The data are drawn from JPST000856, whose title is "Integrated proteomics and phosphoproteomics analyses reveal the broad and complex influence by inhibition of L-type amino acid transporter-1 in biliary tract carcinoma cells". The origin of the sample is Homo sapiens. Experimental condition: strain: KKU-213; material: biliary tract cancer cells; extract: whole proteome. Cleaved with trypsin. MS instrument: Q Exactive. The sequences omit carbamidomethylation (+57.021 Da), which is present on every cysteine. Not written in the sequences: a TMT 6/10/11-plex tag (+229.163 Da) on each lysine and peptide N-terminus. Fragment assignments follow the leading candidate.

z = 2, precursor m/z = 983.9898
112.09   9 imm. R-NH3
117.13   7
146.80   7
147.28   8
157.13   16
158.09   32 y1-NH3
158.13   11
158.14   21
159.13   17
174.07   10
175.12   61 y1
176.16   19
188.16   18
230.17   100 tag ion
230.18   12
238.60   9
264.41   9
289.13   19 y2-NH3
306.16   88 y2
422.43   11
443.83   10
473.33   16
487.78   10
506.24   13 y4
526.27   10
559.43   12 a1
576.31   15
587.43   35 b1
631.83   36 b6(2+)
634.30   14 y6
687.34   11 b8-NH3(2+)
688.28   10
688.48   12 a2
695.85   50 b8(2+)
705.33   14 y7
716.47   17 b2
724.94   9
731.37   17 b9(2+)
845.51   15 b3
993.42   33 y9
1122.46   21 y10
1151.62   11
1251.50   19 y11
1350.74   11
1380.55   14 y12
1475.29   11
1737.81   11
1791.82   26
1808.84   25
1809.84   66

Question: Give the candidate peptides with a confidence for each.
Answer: KEEECQAGAAEMR
Probability: 99%
Also possible: n/a

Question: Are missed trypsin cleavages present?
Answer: 1 altogether: after K1.

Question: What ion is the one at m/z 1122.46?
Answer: The ion at m/z 1122.46 is y10, corresponding to the last 10 residues (ECQAGAAEMR), charge 1+.